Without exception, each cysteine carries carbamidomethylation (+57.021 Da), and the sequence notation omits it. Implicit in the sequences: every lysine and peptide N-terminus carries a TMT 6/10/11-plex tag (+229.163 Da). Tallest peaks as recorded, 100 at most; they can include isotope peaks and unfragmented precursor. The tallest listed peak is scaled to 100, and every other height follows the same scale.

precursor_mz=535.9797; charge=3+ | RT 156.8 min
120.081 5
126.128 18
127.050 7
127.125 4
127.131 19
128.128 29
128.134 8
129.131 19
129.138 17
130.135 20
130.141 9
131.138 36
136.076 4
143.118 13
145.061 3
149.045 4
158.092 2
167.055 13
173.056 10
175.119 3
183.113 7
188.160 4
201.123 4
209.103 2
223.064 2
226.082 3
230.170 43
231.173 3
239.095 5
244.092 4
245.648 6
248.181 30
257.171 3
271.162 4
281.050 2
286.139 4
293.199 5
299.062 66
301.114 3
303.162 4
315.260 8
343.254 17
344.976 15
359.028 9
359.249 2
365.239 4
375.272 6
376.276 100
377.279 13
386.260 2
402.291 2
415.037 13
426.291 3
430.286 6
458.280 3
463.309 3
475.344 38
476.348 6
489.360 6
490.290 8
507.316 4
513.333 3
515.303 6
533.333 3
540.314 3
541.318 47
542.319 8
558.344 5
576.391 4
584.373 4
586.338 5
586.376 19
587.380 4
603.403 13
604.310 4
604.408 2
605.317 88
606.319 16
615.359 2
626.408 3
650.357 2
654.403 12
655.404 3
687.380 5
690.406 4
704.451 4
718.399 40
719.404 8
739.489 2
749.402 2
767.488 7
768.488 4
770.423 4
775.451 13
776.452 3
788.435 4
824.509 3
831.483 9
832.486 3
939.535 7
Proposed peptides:
1. IM[+15.9949]DLLGDQVK, probability 99%
Monoisotopic mass: 1604.9213 Da
Precursor mass error: -2.5 ppm
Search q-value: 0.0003
Source protein: Amine oxidase [flavin-containing] A (MAOA, P21397)
Position in protein: 230-239
Precursor neutral mass: 1604.917 Da
Residues the ladder does not order: G6-D7
Interpreted peaks: 126.128 = tag reporter, 127.125 = tag reporter, 127.131 = tag reporter, 128.128 = tag reporter, 128.134 = tag reporter, 129.131 = tag reporter, 129.138 = tag reporter, 130.135 = tag reporter, 130.141 = tag reporter, 131.138 = tag reporter, 145.061 = internal GD-CO, 173.056 = internal GD, 230.170 = whole tag, 231.173 = whole tag isotope, 244.092 = internal DQ, 286.139 = internal LGD, 301.114 = internal GDQ, 315.260 = a1, 343.254 = b1, 359.249 = y1-NH3, 376.276 = y1, 377.279 = y1 isotope, 426.291 = b2-CH4SO, 475.344 = y2, 476.348 = y2 isotope, 490.290 = b2, 541.318 = b3-CH4SO, 542.319 = b3-CH4SO isotope, 586.376 = y3-NH3, 587.380 = y3-NH3 isotope, 603.403 = y3, 604.408 = y3 isotope, 605.317 = b3, 606.319 = b3 isotope, 654.403 = b4-CH4SO, 655.404 = b4-CH4SO isotope, 690.406 = a4, 718.399 = b4, 719.404 = b4 isotope, 767.488 = b5-CH4SO, 768.488 = b5-CH4SO isotope, 775.451 = y5, 776.452 = y5 isotope, 824.509 = b6-CH4SO, 831.483 = b5, 832.486 = b5 isotope, 939.535 = b7-CH4SO

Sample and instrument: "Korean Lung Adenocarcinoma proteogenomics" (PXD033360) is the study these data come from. Species of origin: Homo sapiens. Protease: trypsin. The spectra come from Q Exactive, and fragmentation was by HCD.